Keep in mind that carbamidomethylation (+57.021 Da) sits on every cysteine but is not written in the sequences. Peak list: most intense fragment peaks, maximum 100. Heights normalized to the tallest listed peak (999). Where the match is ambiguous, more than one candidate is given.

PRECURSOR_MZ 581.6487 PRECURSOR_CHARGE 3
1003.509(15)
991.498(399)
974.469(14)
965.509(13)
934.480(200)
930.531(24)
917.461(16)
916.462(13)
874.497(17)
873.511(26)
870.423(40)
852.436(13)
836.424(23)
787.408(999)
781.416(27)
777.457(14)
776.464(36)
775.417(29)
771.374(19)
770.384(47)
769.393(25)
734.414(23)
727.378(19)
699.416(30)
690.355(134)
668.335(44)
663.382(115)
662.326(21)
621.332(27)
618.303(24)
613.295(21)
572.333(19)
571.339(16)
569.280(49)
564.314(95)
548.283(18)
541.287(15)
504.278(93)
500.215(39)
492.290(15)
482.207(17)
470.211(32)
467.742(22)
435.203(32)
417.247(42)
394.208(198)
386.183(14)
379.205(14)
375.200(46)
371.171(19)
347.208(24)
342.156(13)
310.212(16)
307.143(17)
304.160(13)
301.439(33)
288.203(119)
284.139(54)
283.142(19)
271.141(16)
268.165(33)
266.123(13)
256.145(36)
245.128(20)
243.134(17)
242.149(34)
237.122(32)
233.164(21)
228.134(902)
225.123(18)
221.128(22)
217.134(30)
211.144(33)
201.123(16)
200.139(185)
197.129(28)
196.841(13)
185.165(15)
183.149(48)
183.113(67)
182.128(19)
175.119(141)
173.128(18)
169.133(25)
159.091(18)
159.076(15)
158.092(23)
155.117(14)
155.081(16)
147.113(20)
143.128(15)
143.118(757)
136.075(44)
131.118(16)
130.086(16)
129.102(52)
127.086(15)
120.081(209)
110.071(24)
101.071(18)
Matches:
#1 GFHQVPFGPIVFIER, 0.90
Mods: none
Elemental formula: C85H123N21O19
Calculated mass: 1741.9304 Da
Backbone bonds with an ion: 11 of 14
From protein: Glutamine--tRNA ligase (QARS1, F6WN90)
Residues: 573-587
Precursor neutral mass: 1741.924 Da
Explained peaks: {"101.071": "Imm-Q", "110.071": "Imm-H", "120.081": "Imm-F", "158.092": "y1-17", "175.119": "y1", "304.160": "y2", "342.156": "b3", "417.247": "y3", "470.211": "b4", "541.287": "a5", "564.314": "y4", "569.280": "b5", "663.382": "y5", "776.464": "y6", "870.423": "b8", "873.511": "y7", "930.531": "y8"}

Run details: Sample species: Equus caballus. Recorded for this sample: material: embryo (conceptus). Enzyme: trypsin. Fragmentation by HCD; spectra measured on Q Exactive HF.